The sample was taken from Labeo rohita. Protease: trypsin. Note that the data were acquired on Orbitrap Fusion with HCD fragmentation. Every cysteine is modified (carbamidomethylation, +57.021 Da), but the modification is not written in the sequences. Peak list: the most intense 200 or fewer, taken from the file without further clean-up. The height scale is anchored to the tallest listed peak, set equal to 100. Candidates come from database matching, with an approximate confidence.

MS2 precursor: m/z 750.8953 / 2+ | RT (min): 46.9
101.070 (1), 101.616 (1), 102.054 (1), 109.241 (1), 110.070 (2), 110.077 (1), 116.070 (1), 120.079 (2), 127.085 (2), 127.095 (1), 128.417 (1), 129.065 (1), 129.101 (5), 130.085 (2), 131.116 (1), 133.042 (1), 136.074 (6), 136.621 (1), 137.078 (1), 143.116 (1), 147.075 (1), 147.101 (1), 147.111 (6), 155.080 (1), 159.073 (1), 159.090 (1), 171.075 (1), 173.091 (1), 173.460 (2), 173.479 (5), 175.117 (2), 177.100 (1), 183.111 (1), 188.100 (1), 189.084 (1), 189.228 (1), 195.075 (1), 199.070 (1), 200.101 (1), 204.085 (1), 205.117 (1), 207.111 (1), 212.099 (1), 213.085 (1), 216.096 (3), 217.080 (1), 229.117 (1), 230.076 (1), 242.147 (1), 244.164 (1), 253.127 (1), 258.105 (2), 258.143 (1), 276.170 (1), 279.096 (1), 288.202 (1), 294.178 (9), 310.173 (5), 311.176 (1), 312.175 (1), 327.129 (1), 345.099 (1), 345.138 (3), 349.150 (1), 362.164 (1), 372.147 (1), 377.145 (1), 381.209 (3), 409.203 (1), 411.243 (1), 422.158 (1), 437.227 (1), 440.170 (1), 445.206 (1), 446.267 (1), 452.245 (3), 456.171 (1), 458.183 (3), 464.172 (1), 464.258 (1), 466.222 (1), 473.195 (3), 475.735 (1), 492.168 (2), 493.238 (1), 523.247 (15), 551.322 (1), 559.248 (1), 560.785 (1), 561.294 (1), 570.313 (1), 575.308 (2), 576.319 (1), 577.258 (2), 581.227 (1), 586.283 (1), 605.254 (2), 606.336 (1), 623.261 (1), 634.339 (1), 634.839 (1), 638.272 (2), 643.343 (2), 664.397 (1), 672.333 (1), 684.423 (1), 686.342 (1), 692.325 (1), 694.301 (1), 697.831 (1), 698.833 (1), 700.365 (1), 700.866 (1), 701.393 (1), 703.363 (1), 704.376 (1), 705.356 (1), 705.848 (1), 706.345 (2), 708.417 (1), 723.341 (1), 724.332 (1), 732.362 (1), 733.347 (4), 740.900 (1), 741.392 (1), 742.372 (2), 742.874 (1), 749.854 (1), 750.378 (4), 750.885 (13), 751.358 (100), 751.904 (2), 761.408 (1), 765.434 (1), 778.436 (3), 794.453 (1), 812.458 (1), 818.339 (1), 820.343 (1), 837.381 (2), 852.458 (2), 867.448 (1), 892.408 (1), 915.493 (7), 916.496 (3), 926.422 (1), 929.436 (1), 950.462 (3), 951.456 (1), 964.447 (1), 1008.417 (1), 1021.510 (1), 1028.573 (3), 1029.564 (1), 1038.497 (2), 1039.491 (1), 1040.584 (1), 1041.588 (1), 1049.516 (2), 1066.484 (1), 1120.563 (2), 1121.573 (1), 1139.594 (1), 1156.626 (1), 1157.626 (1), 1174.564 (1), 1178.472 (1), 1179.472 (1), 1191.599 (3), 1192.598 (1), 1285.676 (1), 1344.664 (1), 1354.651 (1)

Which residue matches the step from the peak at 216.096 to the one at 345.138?
Subtraction gives 129.042, which matches the residue mass of glutamate (E) (129.043).

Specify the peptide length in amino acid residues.
It has 13 residues.

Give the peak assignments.
750.885 precursor++, 915.493 y8, 147.111 y1, 136.074 imm. Y, 310.173 y2, 129.101 y1-H2O, 216.096 b2, 950.462 b8, 473.195 b4, 916.496 y8 isotope, 1028.573 y9, 452.245 y4, 381.209 y3, 778.436 y7, 1191.599 b11, 345.138 b3, 1120.563 b10, 742.372 precursor-NH3++, 1049.516 b9, 130.085 y1-NH3, 837.381 b7, 643.343 y11++, 110.070 imm. H, 723.341 b6, 1157.626 y10 isotope, 1156.626 y10, 634.339 y11-H2O++, 1121.573 b10 isotope, 1285.676 y11, 700.365 y12++, 551.322 y5, 700.866 y12++ isotope, 634.839 y11-H2O++ isotope, 456.171 b4-NH3, 1192.598 b11 isotope, 742.874 precursor-NH3++ isotope, 101.070 imm. Q, 102.054 imm. E, 1174.564 b11-NH3, 1139.594 y10-NH3, 570.313 y10-NH3++, 372.147 int(NEQ), 475.735 b8++, 560.785 b10++, 199.070 b2-NH3, 586.283 b5, 1354.651 b12, 820.343 b7-NH3, 664.397 y6, 464.258 int(HNLV), 327.129 b3-H2O, 761.408 y7-NH3, 242.147 int(VAA), 311.176 y2 isotope, 188.100 a2, 137.078 imm. Y isotope

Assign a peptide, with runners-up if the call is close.
1) TNEQIHNLVAAYK, 99%

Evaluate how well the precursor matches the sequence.
Since the calculated m/z is 750.8939, the error works out to +1.9 ppm.

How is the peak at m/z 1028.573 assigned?
The signal at m/z 1028.573 corresponds to y9, namely the last 9 residues (IHNLVAAYK), charge 1+.

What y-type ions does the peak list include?
y1, y2, y3, y4, y5, y6, y7, y8, y9, y10, y11 and y12.